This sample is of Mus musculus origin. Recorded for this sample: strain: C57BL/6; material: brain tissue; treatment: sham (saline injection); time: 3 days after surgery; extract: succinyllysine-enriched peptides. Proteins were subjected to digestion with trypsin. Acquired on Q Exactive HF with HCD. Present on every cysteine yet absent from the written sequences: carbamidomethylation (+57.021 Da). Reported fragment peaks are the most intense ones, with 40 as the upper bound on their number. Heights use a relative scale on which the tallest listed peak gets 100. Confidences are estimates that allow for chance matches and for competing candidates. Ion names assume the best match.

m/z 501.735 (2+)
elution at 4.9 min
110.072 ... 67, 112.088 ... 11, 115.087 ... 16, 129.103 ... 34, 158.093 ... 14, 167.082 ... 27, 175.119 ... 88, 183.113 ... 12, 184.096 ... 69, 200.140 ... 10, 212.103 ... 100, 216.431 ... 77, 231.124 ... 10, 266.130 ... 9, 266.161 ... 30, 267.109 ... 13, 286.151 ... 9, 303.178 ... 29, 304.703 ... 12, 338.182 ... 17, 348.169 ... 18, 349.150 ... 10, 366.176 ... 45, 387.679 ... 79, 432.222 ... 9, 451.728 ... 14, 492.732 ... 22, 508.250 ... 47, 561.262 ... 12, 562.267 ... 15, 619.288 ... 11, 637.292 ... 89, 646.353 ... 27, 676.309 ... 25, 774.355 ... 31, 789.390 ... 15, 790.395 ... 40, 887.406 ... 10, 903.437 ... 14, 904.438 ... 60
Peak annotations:
637.292: y5
175.119: y1
387.679: y6^2
110.072: H immonium
508.250: y4
366.176: b2
774.355: y6
492.732: precursor-H2O^2
348.169: b2-H2O
338.182: a2
158.093: y1-NH3
267.109: int. HE
619.288: y5-H2O
112.088: R-NH3 immonium
349.150: b2-NH3
286.151: y2-H2O
Peptide call: K(succ)HEGFER, very strong
Calculated monoisotopic mass: 1001.4567 Da | Bonds covered: 4 of 6 | From protein: Spectrin alpha chain, non-erythrocytic 1 (Sptan1, P16546)